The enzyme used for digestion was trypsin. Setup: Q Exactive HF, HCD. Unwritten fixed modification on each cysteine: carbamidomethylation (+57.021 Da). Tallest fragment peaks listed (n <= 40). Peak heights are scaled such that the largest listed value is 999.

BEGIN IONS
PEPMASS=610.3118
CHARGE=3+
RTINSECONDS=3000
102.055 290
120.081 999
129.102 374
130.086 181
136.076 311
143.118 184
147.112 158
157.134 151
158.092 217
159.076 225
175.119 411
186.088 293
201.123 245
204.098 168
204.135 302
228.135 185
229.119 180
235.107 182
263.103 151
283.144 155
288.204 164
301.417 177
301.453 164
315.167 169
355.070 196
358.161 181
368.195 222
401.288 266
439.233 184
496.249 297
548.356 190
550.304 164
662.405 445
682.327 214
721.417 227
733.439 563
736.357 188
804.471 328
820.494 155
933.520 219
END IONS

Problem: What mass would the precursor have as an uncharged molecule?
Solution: First m/z − 1.00728, then × 3: 1827.914 Da.

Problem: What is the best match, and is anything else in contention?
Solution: VDLEYFEEAANFLLR - 90%

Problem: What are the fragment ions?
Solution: 102.055: imm(E); 120.081: imm(F); 136.076: imm(Y); 158.092: y1-NH3; 175.119: y1; 186.088: internal AN; 201.123: internal DL-CO; 229.119: internal DL; 288.204: y2; 358.161: internal DLE; 401.288: y3; 548.356: y4; 662.405: y5; 733.439: y6; 804.471: y7; 933.520: y8

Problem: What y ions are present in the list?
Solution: y1, y2, y3, y4, y5, y6, y7 and y8.

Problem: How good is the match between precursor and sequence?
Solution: Calc. m/z 610.3087, error +5.1 ppm.